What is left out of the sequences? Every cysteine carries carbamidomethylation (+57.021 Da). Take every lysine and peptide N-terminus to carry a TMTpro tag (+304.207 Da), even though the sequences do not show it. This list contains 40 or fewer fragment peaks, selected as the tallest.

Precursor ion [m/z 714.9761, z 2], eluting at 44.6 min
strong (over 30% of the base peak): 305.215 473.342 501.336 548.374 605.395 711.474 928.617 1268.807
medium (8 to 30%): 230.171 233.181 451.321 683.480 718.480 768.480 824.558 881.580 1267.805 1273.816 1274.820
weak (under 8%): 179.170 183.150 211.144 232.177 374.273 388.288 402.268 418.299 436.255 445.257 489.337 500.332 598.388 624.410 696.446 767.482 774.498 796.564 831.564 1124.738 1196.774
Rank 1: PVPLIGPK (0.99)
Modified residues: only the fixed ones
Explained intensity: 76%
Bonds covered: 7 of 7
Protein match: Saccharopine dehydrogenase-like oxidoreductase (SCCPDH, Q8NBX0)
Location: 221-228
Precursor neutral mass: 1427.938 Da
Order not fixed by the main ion series: none
Peak assignments: internal-PL-CO 183.150, internal-PL 211.144, intact tag 305.215, a1 374.273, b1 402.268, y1 451.321, a2 473.342, b2 501.336, y2 548.374, b3 598.388, y3 605.395, a4 683.480, b4 711.474, y4 718.480, a5 796.564, b5 824.558, y5 831.564, b6 881.580, y6 928.617

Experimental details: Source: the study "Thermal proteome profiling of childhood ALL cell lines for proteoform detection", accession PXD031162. The origin of the sample is Homo sapiens. Protease: trypsin. Measured on Q Exactive HF (HCD).